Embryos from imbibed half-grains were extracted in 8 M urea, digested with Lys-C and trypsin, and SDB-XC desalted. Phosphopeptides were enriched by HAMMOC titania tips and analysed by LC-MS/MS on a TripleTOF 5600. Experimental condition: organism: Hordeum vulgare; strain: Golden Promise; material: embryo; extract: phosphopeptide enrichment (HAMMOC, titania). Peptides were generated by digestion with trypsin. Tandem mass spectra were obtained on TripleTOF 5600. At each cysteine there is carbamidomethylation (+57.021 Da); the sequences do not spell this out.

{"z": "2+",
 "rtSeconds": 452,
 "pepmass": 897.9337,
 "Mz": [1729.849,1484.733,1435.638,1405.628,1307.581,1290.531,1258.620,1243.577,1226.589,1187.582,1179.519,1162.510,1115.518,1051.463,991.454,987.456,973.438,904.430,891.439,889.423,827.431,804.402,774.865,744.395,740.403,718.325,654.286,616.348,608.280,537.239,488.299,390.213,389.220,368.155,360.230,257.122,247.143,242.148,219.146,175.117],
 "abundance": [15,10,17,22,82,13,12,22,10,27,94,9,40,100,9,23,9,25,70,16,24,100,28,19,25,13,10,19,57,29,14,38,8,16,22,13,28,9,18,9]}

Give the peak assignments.
y1 at 175.117; a2 at 219.146; LQ internal at 242.148; b2 at 247.143; QQ internal at 257.122; b3 at 360.230; FLQ internal at 389.220; y3 at 390.213; y4 at 537.239; y5 at 608.280; b5 at 616.348; y11^2 at 654.286; y12^2 at 718.325; y7-CH4SO at 740.403; b6 at 744.395; y13^2 at 774.865; y7 at 804.402; y8-CH4SO at 827.431; parent-NH3^2 at 889.423; y8 at 891.439; b7 at 904.430; b8-H2O at 973.438; b8 at 991.454; y9 at 1051.463; y10-CH4SO at 1115.518; y10-NH3 at 1162.510; y10 at 1179.519; b10 at 1187.582; y11-CH4SO at 1243.577; b11 at 1258.620; y11-NH3 at 1290.531; y11 at 1307.581; y12 at 1435.638

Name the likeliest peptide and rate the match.
VFLQQQCSPVAM[+15.9949]SQR
Probability: 99%

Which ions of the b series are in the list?
b2, b3, b5, b6, b7, b8, b10 and b11.